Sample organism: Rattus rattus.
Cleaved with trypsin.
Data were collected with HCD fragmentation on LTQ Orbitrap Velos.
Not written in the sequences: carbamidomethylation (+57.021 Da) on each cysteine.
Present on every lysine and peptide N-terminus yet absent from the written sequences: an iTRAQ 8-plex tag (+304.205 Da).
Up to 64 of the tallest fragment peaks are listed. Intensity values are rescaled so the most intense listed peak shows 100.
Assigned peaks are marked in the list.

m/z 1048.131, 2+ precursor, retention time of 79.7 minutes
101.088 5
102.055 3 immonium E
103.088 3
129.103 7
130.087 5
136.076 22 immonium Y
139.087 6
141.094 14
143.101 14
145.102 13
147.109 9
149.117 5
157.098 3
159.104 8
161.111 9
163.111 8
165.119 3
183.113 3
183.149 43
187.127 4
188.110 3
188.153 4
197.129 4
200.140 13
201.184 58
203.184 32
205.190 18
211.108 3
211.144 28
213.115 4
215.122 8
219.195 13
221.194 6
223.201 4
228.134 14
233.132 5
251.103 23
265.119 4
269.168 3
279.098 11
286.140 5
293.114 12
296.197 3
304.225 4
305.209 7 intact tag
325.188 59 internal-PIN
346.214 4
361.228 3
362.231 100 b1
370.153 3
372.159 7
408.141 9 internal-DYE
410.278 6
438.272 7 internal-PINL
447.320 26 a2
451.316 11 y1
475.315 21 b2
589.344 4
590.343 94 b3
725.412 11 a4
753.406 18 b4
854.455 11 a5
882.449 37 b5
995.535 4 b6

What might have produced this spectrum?
GIDYEIVPINLIK
Estimated confidence: 0.99

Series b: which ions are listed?
b1, b2, b3, b4, b5 and b6.